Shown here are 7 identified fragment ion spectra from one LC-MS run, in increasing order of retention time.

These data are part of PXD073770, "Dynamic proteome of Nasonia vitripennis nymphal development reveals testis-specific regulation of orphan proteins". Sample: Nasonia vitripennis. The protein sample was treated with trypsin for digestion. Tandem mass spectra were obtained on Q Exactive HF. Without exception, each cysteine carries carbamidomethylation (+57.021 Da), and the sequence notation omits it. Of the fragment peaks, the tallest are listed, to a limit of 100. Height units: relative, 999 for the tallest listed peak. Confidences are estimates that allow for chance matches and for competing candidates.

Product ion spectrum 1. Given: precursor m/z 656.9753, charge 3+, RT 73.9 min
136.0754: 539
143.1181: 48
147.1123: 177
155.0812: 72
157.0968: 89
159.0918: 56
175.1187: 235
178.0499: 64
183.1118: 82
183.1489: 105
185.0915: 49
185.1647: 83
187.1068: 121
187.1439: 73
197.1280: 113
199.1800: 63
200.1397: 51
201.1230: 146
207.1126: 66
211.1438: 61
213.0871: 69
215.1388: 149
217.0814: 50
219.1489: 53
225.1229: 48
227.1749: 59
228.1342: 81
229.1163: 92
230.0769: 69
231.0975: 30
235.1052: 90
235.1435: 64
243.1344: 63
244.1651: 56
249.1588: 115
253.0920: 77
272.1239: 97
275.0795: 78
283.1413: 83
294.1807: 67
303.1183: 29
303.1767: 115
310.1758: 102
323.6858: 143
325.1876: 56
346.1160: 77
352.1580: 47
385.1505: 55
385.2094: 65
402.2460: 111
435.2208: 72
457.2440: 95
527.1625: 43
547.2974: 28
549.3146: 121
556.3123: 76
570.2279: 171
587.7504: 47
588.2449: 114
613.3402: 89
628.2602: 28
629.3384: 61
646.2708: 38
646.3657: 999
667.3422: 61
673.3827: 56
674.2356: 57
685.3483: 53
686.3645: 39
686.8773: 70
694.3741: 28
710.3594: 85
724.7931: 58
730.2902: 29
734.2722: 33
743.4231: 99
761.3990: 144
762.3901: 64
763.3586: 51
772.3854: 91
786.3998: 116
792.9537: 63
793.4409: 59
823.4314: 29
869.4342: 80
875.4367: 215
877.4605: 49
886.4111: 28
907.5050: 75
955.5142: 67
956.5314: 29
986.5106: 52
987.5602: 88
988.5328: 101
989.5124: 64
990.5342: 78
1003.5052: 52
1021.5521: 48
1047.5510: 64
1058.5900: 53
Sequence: EICNAYTELNDPFVQR, 0.99
Monoisotopic mass: 1967.9047 Da; Bond coverage: 10 of 15; Taxon: Nasonia vitripennis; Residues whose order the peaks leave open: E1-I2, C3-A5, Y6-E8
Marked peaks: 175.1187 -> y1+ +R | 303.1767 -> y2+ +Q | 402.2460 -> y3+ +V | 549.3146 -> y4+ +F | 646.3657 -> y5+ +P | 323.6858 -> y5++ | 761.3990 -> y6+ +D | 875.4367 -> y7+ +N | 988.5328 -> y8+ +L | 243.1344 -> b2+ +EI | 588.2449 -> b5+ +CNA | 629.3384 -> y5-NH3+ | 225.1229 -> b2-H2O+ | 385.1505 -> b3-H2O+ | 570.2279 -> b5-H2O+ | 734.2722 -> b6-NH3+ | 215.1388 -> a2+ | 346.1160 -> int CNA | 136.0754 -> Y immonium

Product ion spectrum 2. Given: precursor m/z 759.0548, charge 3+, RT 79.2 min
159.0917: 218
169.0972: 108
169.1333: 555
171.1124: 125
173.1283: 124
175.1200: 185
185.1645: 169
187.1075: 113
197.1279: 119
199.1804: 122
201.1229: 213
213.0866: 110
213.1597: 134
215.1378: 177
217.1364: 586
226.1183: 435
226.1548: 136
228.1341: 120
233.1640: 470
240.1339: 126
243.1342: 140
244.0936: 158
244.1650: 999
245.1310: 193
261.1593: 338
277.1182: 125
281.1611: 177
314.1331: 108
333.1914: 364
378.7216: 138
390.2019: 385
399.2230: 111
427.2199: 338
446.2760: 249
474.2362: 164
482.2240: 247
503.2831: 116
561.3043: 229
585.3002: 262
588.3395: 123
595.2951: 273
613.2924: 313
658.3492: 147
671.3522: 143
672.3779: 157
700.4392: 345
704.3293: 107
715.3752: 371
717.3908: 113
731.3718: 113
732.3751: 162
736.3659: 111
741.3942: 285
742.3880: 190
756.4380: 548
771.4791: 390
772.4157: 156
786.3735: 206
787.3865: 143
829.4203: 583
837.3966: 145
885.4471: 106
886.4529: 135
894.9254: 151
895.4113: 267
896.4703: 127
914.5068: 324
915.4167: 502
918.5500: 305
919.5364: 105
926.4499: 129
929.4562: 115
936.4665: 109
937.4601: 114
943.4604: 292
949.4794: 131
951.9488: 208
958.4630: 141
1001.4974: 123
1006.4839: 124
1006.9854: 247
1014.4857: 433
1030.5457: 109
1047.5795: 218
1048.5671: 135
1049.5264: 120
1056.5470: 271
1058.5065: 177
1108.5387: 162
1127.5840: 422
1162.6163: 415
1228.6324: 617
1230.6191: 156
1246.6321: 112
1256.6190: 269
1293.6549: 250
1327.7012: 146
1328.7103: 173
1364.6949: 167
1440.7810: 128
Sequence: IMNESLM[Oxidation]LVTALNPHIGYDK, 0.85; alternatively IM[Oxidation]NESLMLVTALNPHIGYDK, 0.15
Monoisotopic mass: 2274.1388 Da; Bond coverage: 9 of 19; Residues whose order the peaks leave open: I1-M2, N3-M7, P14-I16, G17-K20
Marked peaks for the first candidate: 482.2240 -> y4+ | 829.4203 -> y7+ +PHI | 943.4604 -> y8+ +N | 1056.5470 -> y9+ +L | 1127.5840 -> y10+ +A | 1228.6324 -> y11+ +T | 1327.7012 -> y12+ +V | 1440.7810 -> y13+ +L | 245.1310 -> b2+ +IM | 217.1364 -> a2+ | 1328.7103 -> y12+ iso1
Probably mixed in: LFELVEDCGPLPK, charge 2, m/z 758.89; its peaks: 244.1650 -> y2+ | 261.1593 -> b2+ | 390.2019 -> b3+ | 503.2831 -> b4+ | 671.3522 -> y6+ | 1014.4857 -> y9+ | 1256.6190 -> y11+

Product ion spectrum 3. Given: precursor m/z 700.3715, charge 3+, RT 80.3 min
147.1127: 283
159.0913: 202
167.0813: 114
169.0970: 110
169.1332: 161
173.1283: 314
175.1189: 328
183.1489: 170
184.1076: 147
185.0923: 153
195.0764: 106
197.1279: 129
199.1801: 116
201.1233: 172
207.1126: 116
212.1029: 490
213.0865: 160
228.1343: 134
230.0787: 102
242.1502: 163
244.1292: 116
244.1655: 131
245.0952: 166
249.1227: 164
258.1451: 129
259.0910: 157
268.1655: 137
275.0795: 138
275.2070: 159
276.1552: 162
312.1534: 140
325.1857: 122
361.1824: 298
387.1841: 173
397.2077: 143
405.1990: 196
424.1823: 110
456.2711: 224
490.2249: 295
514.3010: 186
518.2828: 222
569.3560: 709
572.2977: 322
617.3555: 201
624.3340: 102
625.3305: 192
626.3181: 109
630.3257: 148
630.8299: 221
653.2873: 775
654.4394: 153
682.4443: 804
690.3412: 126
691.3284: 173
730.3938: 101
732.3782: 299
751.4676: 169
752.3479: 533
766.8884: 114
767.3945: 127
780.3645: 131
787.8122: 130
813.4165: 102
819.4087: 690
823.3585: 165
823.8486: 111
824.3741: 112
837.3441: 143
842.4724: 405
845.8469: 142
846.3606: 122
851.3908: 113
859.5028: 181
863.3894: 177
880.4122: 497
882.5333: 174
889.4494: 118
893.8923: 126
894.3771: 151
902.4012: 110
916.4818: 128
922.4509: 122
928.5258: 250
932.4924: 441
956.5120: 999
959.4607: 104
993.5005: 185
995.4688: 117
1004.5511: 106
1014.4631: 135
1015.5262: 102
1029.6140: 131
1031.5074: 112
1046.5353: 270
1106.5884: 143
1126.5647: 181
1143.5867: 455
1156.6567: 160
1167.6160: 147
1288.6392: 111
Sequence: RWLLLCNPNLSDVIEEK, 0.99
Monoisotopic mass: 2098.0881 Da; Bond coverage: 14 of 16; Taxon: Nasonia vitripennis; Residues whose order the peaks leave open: R1-L3
Marked peaks: 147.1127 -> y1+ +K | 276.1552 -> y2+ +E | 405.1990 -> y3+ +E | 518.2828 -> y4+ +I | 617.3555 -> y5+ +V | 732.3782 -> y6+ +D | 819.4087 -> y7+ +S | 932.4924 -> y8+ +L | 1046.5353 -> y9+ +N | 1143.5867 -> y10+ +P | 572.2977 -> y10++ | 456.2711 -> b3+ +RWL | 569.3560 -> b4+ +L | 682.4443 -> b5+ +L | 842.4724 -> b6+ +C | 956.5120 -> b7+ +N | 1167.6160 -> b9+ +PN | 258.1451 -> y2-H2O+ | 387.1841 -> y3-H2O+ | 1126.5647 -> y10-NH3+ | 813.4165 -> y14-H2O++ | 325.1857 -> int PNL | 626.3181 -> int PNLSDV | 159.0913 -> W immonium

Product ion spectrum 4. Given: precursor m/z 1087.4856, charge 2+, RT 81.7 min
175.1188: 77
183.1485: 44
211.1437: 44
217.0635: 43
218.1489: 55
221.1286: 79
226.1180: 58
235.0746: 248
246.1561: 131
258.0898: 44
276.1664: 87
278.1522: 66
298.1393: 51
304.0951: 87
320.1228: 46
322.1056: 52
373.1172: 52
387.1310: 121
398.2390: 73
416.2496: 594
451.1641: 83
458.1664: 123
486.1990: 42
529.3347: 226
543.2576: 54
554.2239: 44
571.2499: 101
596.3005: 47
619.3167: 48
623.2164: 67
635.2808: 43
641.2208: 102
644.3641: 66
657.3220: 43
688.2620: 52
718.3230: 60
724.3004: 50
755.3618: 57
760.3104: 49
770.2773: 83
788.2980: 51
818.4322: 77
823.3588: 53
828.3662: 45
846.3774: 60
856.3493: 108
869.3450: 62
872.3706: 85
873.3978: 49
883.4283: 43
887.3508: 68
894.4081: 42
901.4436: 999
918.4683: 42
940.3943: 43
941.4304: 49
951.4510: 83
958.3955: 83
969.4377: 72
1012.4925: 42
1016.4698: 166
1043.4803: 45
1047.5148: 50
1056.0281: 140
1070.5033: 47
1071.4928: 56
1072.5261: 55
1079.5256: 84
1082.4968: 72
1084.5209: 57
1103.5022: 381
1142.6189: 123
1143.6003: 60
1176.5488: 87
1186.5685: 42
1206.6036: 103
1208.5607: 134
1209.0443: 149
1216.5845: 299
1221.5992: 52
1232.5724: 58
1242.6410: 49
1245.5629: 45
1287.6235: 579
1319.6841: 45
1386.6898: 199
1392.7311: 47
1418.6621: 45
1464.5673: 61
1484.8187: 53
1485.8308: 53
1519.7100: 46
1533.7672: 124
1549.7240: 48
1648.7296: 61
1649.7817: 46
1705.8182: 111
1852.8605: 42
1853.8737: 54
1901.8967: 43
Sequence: M[Oxidation]SSFGDFVALSDPCDLPTAK, 0.90
Monoisotopic mass: 2172.9708 Da; Bond coverage: 14 of 19; Taxon: Nasonia vitripennis; Residues whose order the peaks leave open: M1-S2, G5-D6, P13-C14, P17-T18, A19-K20
Marked peaks: 218.1489 -> y2+ +AK | 416.2496 -> y4+ +PT | 529.3347 -> y5+ +L | 644.3641 -> y6+ +D | 901.4436 -> y8+ +PC | 1016.4698 -> y9+ +D | 1103.5022 -> y10+ +S | 1216.5845 -> y11+ +L | 1287.6235 -> y12+ +A | 1386.6898 -> y13+ +V | 1533.7672 -> y14+ +F | 1705.8182 -> y16+ +GD | 1852.8605 -> y17+ +F | 235.0746 -> b2+ +M[Oxidation]S | 322.1056 -> b3+ +S | 641.2208 -> b6+ +FGD | 788.2980 -> b7+ +F | 887.3508 -> b8+ +V | 958.3955 -> b9+ +A | 1071.4928 -> b10+ +L | 398.2390 -> y4-H2O+ | 883.4283 -> y8-H2O+ | 217.0635 -> b2-H2O+ | 304.0951 -> b3-H2O+ | 451.1641 -> b4-H2O+ | 623.2164 -> b6-H2O+ | 770.2773 -> b7-H2O+ | 823.3588 -> b8-CH4SO+ | 869.3450 -> b8-H2O+ | 940.3943 -> b9-H2O+ | 1043.4803 -> a10+ | 183.1485 -> int LP-CO | 211.1437 -> int LP | 258.0898 -> int PC | 320.1228 -> int FGD | 373.1172 -> int DPC | 486.1990 -> int PCDL | 1853.8737 -> y17+ iso1

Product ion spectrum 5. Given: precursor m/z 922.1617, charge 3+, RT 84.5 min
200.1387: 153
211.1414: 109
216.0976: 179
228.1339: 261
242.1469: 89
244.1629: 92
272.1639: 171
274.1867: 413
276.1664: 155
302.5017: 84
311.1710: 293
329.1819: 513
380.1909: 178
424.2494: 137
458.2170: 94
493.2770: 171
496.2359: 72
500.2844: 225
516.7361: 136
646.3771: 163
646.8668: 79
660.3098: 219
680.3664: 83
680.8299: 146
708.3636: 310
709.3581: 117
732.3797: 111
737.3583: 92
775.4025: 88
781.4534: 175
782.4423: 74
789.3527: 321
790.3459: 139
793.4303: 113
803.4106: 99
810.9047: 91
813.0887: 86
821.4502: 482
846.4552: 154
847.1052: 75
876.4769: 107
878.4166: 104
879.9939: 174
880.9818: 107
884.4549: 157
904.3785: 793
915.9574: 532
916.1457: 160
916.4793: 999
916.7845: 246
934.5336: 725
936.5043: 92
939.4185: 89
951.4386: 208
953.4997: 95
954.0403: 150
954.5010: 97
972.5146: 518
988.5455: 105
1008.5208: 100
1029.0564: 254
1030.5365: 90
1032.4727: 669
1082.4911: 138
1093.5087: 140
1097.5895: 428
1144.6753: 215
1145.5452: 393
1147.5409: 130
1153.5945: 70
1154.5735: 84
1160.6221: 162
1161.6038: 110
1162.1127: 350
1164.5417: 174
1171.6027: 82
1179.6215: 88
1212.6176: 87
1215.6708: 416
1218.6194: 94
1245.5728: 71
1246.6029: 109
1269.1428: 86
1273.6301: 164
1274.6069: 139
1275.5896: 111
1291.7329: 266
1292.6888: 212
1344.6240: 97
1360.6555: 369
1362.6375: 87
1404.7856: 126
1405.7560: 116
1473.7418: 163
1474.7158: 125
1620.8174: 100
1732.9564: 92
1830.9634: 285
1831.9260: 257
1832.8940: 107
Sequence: INTIEHLLPLFLSQLKDECPEVR, 0.99
Monoisotopic mass: 2763.4629 Da; Bond coverage: 18 of 22; Taxon: Nasonia vitripennis; Residues whose order the peaks leave open: I1-N2, P9-L10, P20-E21, V22-R23
Marked peaks: 274.1867 -> y2+ +VR | 500.2844 -> y4+ +PE | 660.3098 -> y5+ +C | 789.3527 -> y6+ +E | 904.3785 -> y7+ +D | 1032.4727 -> y8+ +K | 516.7361 -> y8++ | 1145.5452 -> y9+ +L | 1273.6301 -> y10+ +Q | 1360.6555 -> y11+ +S | 680.8299 -> y11++ | 1473.7418 -> y12+ +L | 737.3583 -> y12++ | 1620.8174 -> y13+ +F | 810.9047 -> y13++ | 1830.9634 -> y15+ +PL | 915.9574 -> y15++ | 972.5146 -> y16++ +L | 1029.0564 -> y17++ +L | 1097.5895 -> y18++ +H | 1162.1127 -> y19++ +E | 846.4552 -> y21+++ +TI | 228.1339 -> b2+ +IN | 329.1819 -> b3+ +T | 708.3636 -> b6+ +IEH | 821.4502 -> b7+ +L | 934.5336 -> b8+ +L | 1144.6753 -> b10+ +PL | 1291.7329 -> b11+ +F | 646.3771 -> b11++ | 988.5455 -> b17++ | 1153.5945 -> y19-NH3++ | 311.1710 -> b3-H2O+ | 424.2494 -> b4-H2O+ | 200.1387 -> a2+ | 680.3664 -> a6+ | 916.1457 -> parent-H2O+++ | 916.4793 -> parent-NH3+++ | 216.0976 -> int NT | 380.1909 -> int IEH | 493.2770 -> int IEHL

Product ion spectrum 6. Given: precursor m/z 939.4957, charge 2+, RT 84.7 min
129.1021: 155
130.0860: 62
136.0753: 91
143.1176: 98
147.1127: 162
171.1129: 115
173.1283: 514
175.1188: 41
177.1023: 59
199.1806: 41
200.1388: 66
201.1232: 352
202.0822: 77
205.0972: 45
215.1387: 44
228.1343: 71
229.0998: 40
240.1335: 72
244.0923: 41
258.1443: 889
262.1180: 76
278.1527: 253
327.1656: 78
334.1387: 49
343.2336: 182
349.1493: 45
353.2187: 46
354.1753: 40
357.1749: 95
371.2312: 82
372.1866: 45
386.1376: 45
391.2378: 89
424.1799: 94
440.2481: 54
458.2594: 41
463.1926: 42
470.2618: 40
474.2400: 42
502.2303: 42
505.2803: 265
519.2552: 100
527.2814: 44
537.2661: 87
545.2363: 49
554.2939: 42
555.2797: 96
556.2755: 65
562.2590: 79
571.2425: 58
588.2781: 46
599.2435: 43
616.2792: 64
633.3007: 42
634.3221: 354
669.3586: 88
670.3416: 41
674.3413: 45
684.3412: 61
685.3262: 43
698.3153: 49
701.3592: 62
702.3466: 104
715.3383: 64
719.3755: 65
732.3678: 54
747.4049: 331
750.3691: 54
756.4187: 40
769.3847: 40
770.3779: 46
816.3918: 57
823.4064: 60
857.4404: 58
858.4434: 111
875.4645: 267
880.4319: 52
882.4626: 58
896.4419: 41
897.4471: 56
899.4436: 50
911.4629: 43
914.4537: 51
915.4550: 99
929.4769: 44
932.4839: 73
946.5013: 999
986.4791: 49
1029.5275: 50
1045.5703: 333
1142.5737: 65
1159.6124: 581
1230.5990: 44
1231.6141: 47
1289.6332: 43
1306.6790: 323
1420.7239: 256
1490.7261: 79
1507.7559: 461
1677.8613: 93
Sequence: SIGLSNFNVAQIENIMK, 0.99
Monoisotopic mass: 1876.9717 Da; Bond coverage: 15 of 16; Taxon: Nasonia vitripennis; Residues whose order the peaks leave open: S1-I2
Marked peaks: 147.1127 -> y1+ +K | 278.1527 -> y2+ +M | 391.2378 -> y3+ +I | 505.2803 -> y4+ +N | 634.3221 -> y5+ +E | 747.4049 -> y6+ +I | 875.4645 -> y7+ +Q | 946.5013 -> y8+ +A | 1045.5703 -> y9+ +V | 1159.6124 -> y10+ +N | 1306.6790 -> y11+ +F | 1420.7239 -> y12+ +N | 1507.7559 -> y13+ +S | 1677.8613 -> y15+ +GL | 201.1232 -> b2+ +SI | 258.1443 -> b3+ +G | 371.2312 -> b4+ +L | 458.2594 -> b5+ +S | 719.3755 -> b7+ +NF | 932.4839 -> b9+ +NV | 129.1021 -> y1-H2O+ | 130.0860 -> y1-NH3+ | 858.4434 -> y7-NH3+ | 929.4769 -> y8-NH3+ | 1490.7261 -> y13-NH3+ | 240.1335 -> b3-H2O+ | 353.2187 -> b4-H2O+ | 440.2481 -> b5-H2O+ | 554.2939 -> b6-H2O+ | 555.2797 -> b6-NH3+ | 701.3592 -> b7-H2O+ | 702.3466 -> b7-NH3+ | 816.3918 -> b8-NH3+ | 915.4550 -> b9-NH3+ | 173.1283 -> a2+ | 343.2336 -> a4+ | 143.1176 -> int IG-CO | 171.1129 -> int IG | 200.1388 -> int NI-CO | 202.0822 -> int SN | 228.1343 -> int NI | 244.0923 -> int EN | 262.1180 -> int NF | 349.1493 -> int SNF | 357.1749 -> int IEN | 372.1866 -> int GLSN | 463.1926 -> int SNFN | 470.2618 -> int IENI

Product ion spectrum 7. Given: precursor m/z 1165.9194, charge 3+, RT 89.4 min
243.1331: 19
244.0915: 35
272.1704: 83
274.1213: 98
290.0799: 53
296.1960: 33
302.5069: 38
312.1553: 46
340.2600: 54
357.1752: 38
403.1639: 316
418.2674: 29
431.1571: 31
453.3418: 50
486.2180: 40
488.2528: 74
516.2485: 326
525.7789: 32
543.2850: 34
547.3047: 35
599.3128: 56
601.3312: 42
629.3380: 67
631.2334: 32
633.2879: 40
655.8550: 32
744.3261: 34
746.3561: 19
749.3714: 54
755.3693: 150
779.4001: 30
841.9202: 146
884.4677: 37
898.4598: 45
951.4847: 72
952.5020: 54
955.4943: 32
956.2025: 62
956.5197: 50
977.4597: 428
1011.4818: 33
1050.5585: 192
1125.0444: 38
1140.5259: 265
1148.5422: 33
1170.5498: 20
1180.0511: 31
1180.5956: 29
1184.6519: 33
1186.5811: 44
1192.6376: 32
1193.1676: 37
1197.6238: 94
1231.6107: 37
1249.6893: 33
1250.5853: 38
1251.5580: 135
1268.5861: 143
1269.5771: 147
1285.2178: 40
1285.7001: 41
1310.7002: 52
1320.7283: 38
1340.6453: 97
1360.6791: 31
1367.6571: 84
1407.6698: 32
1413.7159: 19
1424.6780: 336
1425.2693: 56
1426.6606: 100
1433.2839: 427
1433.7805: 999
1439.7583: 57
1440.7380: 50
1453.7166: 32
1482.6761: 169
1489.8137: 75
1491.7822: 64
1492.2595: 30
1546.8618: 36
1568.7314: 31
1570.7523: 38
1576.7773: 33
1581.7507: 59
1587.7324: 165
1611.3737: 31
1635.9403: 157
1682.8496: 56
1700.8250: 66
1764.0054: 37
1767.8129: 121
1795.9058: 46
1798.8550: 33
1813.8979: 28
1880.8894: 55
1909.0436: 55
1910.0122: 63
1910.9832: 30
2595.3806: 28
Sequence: SAIRDPDPVVFLENELLYGVQYPMSDEALSK, 0.99
Monoisotopic mass: 3494.7279 Da; Bond coverage: 18 of 30; Taxon: Nasonia vitripennis; Residues whose order the peaks leave open: S1-D5, P6-D7, P8-V9, N14-E15, P23-M24, S25-D26, A28-K31
Marked peaks: 418.2674 -> y4+ | 547.3047 -> y5+ +E | 749.3714 -> y7+ +SD | 977.4597 -> y9+ +PM | 1140.5259 -> y10+ +Y | 1268.5861 -> y11+ +Q | 1367.6571 -> y12+ +V | 1424.6780 -> y13+ +G | 1587.7324 -> y14+ +Y | 1700.8250 -> y15+ +L | 1813.8979 -> y16+ +L | 543.2850 -> b5+ | 755.3693 -> b7+ +PD | 951.4847 -> b9+ +PV | 1050.5585 -> b10+ +V | 525.7789 -> b10++ | 1197.6238 -> b11+ +F | 599.3128 -> b11++ | 1310.7002 -> b12+ +L | 655.8550 -> b12++ | 1439.7583 -> b13+ +E | 1682.8496 -> b15+ +NE | 841.9202 -> b15++ | 1795.9058 -> b16+ +L | 898.4598 -> b16++ | 1909.0436 -> b17+ +L | 1250.5853 -> y11-H2O+ | 1251.5580 -> y11-NH3+ | 1407.6698 -> y13-NH3+ | 312.1553 -> b6-NH3++ | 1180.5956 -> b11-NH3+ | 296.1960 -> int PVV | 357.1752 -> int LEN | 431.1571 -> int PMSD | 486.2180 -> int LENE | 488.2528 -> int VQYP